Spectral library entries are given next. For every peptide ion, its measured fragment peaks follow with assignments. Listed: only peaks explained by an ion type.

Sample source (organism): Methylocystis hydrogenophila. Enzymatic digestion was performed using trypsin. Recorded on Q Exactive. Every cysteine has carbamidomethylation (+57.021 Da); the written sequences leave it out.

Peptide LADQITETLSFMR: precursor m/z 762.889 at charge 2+
120.081 61 imm(F)
157.133 133 a2
159.077 42 int AD-CO
175.119 93 y1
185.128 180 b2
187.071 28 int AD
214.154 29 int QI-CO
242.151 22 int QI
244.093 244 int DQ
272.160 322 a3
300.155 118 b3
306.159 34 y2
315.130 124 int ADQ
357.178 61 int DQI
400.219 43 a4
411.187 27 b4-NH3
428.214 249 b4
453.228 50 y3
540.259 154 y4
604.313 43 y10-H2O^2+
653.345 117 y5
754.390 232 y6
865.421 23 y7-H2O
883.433 231 y7
966.468 40 y8-H2O
984.481 999 y8
1079.549 24 y9-H2O
1097.565 320 y9
1208.590 39 y10-NH3
1225.624 62 y10
1340.651 115 y11
1411.680 41 y12
How sure: 99%

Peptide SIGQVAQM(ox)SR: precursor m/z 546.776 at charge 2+
84.045 22 imm(Q-NH3)
86.097 122 imm(L/I)
101.071 47 imm(Q)
158.092 36 y1-NH3
173.129 999 a2
175.119 50 y1
183.112 20 b2-H2O
186.087 272 int GQ
201.123 337 b2
240.135 30 b3-H2O
258.145 27 b3
262.151 39 y2
285.156 53 int GQV
299.170 22 int IGQ
354.179 30 y6^2+
358.210 17 a4
368.192 19 b4-H2O
386.204 59 b4
409.190 72 y3
409.699 18 y7-NH3^2+
438.207 34 y8-NH3^2+
473.248 36 y4-CH4SO
485.273 20 b5
537.241 99 y4
544.284 151 y5-CH4SO
608.282 391 y5
643.353 133 y6-CH4SO
707.351 310 y6
771.409 22 y7-CH4SO
828.433 249 y8-CH4SO
835.407 30 y7
875.409 40 y8-NH3
892.430 362 y8
How sure: 99%